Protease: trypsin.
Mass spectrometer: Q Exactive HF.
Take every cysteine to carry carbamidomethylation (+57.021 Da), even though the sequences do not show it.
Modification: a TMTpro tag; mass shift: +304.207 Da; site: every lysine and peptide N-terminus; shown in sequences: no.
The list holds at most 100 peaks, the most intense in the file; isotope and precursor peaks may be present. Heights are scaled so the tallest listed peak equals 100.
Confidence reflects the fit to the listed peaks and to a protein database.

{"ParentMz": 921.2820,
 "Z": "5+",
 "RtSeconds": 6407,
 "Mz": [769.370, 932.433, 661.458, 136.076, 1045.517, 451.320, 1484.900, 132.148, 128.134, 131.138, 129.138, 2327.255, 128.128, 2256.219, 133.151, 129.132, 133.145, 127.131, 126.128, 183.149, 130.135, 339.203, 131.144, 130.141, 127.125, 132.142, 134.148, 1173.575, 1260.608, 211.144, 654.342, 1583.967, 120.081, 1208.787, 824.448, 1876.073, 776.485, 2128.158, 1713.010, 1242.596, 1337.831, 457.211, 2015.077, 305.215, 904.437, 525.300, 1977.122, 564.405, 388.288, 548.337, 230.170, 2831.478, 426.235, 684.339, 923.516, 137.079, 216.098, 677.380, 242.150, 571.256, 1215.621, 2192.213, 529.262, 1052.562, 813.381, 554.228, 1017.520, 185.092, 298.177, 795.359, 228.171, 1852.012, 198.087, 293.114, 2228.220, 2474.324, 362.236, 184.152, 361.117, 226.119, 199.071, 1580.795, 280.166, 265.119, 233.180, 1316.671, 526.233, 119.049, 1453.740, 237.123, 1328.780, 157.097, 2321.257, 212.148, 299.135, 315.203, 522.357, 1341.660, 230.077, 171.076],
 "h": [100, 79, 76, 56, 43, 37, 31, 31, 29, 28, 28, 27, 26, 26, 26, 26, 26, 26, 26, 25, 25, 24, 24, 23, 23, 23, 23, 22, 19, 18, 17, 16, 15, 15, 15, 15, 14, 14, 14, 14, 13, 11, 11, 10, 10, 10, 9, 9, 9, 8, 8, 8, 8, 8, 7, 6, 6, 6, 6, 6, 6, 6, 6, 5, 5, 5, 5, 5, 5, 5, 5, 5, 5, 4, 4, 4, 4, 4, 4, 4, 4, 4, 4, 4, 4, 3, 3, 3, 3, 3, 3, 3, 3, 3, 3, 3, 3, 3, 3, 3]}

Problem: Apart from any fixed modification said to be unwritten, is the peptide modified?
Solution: Nope.

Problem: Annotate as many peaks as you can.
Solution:
120.08: imm(F)
126.13: tag reporter
127.13: tag reporter
127.13: tag reporter
128.13: tag reporter
128.13: tag reporter
129.13: tag reporter
129.14: tag reporter
130.14: tag reporter
130.14: tag reporter
131.14: tag reporter
131.14: tag reporter
132.14: tag reporter
132.15: tag reporter
133.15: tag reporter
133.15: tag reporter
134.15: tag reporter
136.08: imm(Y)
137.08: imm(Y) 13C
157.10: internal SP-CO
183.15: internal PL-CO
184.15: internal PL-CO 13C
185.09: internal SP
198.09: internal QS-H2O
211.14: internal PL
212.15: internal PL 13C
216.10: internal QS
226.12: internal QP
230.08: internal DN
237.12: internal TY-CO
242.15: internal LQ
265.12: internal TY
280.17: internal SPL-H2O
293.11: internal YE
298.18: internal SPL
305.22: cleaved tag
339.20: internal PLQ
361.12: internal MDN
362.24: b1
426.24: internal LQSP
451.32: y1
457.21: internal PLMD
525.30: b2
548.34: internal KD
564.41: y2
571.26: internal PLMDN
654.34: b3
661.46: y3
677.38: internal EKD
684.34: internal PLMDNL
769.37: b4
776.49: y4
824.45: internal FEKD
904.44: a5
932.43: b5
1017.52: a6
1045.52: b6
1173.58: b7
1208.79: y5
1242.60: b8-H2O
1260.61: b8
1337.83: y6
1484.90: y7
1580.80: b11-H2O
1583.97: y8
1713.01: y9
1876.07: y10
1977.12: y11
2192.21: y13
2321.26: y14

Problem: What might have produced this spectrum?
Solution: {"GYEDYLQSPLQPLMDNLESQTYEVFEKDPIK": "confident"}